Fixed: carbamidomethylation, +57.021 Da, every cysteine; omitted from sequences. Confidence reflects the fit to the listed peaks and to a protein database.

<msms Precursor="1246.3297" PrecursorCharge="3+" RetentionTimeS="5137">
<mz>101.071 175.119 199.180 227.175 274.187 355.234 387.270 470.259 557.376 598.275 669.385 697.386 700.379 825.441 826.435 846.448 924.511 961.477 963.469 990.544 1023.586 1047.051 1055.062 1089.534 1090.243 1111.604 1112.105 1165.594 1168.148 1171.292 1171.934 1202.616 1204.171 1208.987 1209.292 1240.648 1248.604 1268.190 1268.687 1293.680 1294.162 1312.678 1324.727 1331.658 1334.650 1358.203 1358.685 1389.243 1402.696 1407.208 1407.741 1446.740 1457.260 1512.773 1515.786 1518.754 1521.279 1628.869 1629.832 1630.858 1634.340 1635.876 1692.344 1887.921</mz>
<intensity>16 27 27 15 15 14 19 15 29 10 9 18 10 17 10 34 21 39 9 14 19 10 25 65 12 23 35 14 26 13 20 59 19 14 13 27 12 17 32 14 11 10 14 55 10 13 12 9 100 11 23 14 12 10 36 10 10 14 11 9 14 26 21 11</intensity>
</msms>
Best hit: ILQDGGLQVVEKQNLSKEELIAELQDCEGLIVR
Estimated probability: 99%
Lower-ranked matches: none found
Modifications: only the fixed ones; Chemical formula: C161H274N44O55S; Monoisotopic mass: 3735.9717 Da; Mass error: -1.2 ppm; Explained intensity: 67%; Protein's organism: Homo sapiens; Observed mass: 3735.967 Da
Identified fragments:
m/z 101.071: immonium Q
m/z 175.119: y1
m/z 199.180: a2
m/z 227.175: b2
m/z 274.187: y2
m/z 355.234: b3
m/z 387.270: y3
m/z 470.259: b4
m/z 557.376: y5
m/z 669.385: y6-17
m/z 697.386: b7
m/z 825.441: b8
m/z 846.448: y7
m/z 924.511: b9
m/z 961.477: y8
m/z 990.544: b18^2
m/z 1023.586: b10
m/z 1055.062: b19^2
m/z 1089.534: y9
m/z 1111.604: b20^2
m/z 1112.105: b20^2 M+1
m/z 1168.148: b21^2
m/z 1202.616: y10
m/z 1240.648: precursor-17^3
m/z 1268.190: b23^2
m/z 1268.687: b23^2 M+1
m/z 1324.727: b24^2
m/z 1331.658: y11
m/z 1402.696: y12
m/z 1515.786: y13
m/z 1628.869: y14

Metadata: organism=Homo sapiens. Experimental condition: extract: whole proteome; method: triplex SILAC (light/medium/heavy), basic reversed-phase fractionation, Q Exactive; silac mix: light lenalidomide 1 uM, medium lenalidomide 10 uM, heavy DMSO; fraction: 10. Proteolytic enzyme: trypsin. The method of fragmentation was HCD.